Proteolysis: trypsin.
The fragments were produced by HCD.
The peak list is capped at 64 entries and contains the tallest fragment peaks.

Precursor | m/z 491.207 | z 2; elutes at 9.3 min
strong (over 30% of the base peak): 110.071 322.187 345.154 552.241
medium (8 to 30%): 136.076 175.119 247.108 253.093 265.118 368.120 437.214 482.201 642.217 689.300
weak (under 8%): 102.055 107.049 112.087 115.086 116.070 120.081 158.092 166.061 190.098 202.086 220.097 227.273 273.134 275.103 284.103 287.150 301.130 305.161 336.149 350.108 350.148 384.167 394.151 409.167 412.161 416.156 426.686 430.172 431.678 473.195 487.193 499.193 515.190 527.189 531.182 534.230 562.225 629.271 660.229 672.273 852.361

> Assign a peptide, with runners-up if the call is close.
- EYHDDFR, 99%

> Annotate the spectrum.
102.055  a1
110.071  H immonium
112.087  R-NH3 immonium
120.081  F immonium
136.076  Y immonium
158.092  y1-NH3
175.119  y1
253.093  int(HD)
265.118  a2
273.134  int(YH-CO)
275.103  b2-H2O
301.130  int(YH)
305.161  y2-NH3
322.187  y2
336.149  y5-H2O++
345.154  y5++
368.120  int(HDD)
412.161  b3-H2O
416.156  int(YHD)
426.686  y6++
430.172  b3
437.214  y3
482.201  p-H2O++
515.190  int(HDDF)
527.189  b4-H2O
531.182  int(YHDD)
534.230  y4-H2O
552.241  y4
642.217  b5-H2O
660.229  b5
672.273  y5-NH3
689.300  y5
852.361  y6

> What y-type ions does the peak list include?
y1, y2, y3, y4, y5 and y6.

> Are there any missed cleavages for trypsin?
Zero.

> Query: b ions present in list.
b3 and b5.